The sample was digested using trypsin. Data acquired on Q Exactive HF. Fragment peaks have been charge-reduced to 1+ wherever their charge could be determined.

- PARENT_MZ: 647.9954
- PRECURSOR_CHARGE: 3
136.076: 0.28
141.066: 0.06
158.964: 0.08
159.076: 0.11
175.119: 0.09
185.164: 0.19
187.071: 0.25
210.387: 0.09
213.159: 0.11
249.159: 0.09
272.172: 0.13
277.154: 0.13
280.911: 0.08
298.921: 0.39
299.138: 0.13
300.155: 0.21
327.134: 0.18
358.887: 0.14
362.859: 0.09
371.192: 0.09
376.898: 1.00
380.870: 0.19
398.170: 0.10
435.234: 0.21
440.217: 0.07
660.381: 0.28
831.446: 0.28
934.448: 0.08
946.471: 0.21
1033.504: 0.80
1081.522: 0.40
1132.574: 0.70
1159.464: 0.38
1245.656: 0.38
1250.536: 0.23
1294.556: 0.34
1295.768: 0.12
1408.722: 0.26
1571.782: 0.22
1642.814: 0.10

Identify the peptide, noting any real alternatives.
#1 GELAYYLVSDGNPKPYR | 99%

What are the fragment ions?
175.119	y1
435.234	y3
660.381	y5
831.446	y7
946.471	y8
1033.504	y9
1132.574	y10
1245.656	y11
1408.722	y12
1571.782	y13
1642.814	y14
187.071	b2
300.155	b3
371.192	b4
159.076	a2
185.164	internal LV-CO
213.159	internal LV
249.159	internal YL-CO
277.154	internal YL
299.138	internal YY-CO
327.134	internal YY
398.170	internal AYY
440.217	internal YYL
136.076	immonium Y

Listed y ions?
y1, y3, y5, y7, y8, y9, y10, y11, y12, y13 and y14.

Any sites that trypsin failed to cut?
Missed sites: 0.